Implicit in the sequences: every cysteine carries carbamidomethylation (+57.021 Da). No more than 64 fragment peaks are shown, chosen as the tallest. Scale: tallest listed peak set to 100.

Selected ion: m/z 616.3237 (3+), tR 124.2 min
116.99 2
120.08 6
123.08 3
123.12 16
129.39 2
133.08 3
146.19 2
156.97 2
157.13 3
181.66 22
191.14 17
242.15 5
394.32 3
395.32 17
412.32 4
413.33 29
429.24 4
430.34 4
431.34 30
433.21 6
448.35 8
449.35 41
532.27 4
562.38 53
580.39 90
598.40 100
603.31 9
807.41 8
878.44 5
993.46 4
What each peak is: 120.08 is imm. F, 429.24 is b4, 433.21 is y3, 532.27 is y4, 603.31 is y5, 807.41 is y7, 878.44 is y8, 993.46 is y9
Likeliest peptide: DSLLQLAIDAGFAVEER
Est. probability: 90%
Other contenders: none close
Formula: C81H131N21O28
Monoisotopic mass: 1845.9472 Da
Error: +1.1 ppm
Bond coverage: 7 of 16
Residues the ladder does not order: D1-L4, Q5-I8, G11-F12, E15-R17

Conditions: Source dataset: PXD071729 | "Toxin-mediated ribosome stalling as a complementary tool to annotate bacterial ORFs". The sample was obtained from Mycobacterium tuberculosis H37Rv. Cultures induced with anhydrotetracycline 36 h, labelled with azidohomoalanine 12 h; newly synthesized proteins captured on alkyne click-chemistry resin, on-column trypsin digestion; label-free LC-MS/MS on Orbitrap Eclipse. Proteins were cut into peptides with trypsin. Measurements were performed with Orbitrap Eclipse as the instrument.